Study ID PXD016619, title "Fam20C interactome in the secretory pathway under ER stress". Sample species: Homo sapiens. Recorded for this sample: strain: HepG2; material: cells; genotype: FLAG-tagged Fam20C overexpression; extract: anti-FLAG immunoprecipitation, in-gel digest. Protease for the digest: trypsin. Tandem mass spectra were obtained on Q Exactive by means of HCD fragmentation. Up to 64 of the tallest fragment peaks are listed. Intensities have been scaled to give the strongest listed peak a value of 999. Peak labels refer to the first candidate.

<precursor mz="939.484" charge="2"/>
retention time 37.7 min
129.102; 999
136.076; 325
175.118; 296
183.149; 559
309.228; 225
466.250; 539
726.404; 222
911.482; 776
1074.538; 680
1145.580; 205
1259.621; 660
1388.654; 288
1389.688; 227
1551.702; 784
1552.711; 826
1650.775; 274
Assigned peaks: 175.12 is y1, 466.25 is y4, 726.40 is y6, 911.48 is y8, 1074.54 is y9, 1145.58 is y10, 1259.62 is y11, 1388.65 is y12, 1650.78 is y14, 309.23 is b3-H2O, 136.08 is imm Y
Rank 1: KVVYENAYGQFIGPHR
Estimated probability: 0.99
Modified residues: none
Molecular formula: C87H128N24O23
Theoretical neutral mass: 1876.9584 Da
Intensity explained: 57%
Bond coverage: 9 of 15
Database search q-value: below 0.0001
Protein match: Thioredoxin reductase 1, cytoplasmic (TXNRD1, Q16881)
Protein positions: 274-289
Stretches of unproven order: K1-V2, V3-Y4, G9-Q10, F11-I12, G13-H15